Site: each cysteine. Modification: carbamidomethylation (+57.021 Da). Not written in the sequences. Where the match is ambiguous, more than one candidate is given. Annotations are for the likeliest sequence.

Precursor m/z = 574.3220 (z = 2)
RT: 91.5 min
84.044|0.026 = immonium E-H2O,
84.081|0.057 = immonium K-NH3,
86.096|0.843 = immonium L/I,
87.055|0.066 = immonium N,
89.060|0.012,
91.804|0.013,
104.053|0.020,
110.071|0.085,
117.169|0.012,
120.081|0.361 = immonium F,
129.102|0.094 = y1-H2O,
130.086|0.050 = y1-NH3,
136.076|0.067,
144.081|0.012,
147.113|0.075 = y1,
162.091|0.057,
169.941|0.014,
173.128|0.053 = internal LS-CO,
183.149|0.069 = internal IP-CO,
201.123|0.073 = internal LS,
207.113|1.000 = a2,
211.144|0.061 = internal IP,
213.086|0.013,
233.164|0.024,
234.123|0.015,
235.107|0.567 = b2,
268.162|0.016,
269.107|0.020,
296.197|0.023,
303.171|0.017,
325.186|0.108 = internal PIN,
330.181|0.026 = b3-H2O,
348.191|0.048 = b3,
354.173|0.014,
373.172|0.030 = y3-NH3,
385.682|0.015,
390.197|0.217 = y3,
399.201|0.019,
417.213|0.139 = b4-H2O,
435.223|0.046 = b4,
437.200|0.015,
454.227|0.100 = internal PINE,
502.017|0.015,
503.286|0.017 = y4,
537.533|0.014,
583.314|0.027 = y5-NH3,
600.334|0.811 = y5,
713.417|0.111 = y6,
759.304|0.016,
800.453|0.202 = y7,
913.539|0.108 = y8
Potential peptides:
1) SFLSIPINEK - secure
Mods: none
Explained intensity: 91%
Bond coverage: 7 of 9
Observed mass: 1146.629 Da

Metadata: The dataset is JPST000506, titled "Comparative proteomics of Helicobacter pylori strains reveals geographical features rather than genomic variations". The sample was digested using trypsin.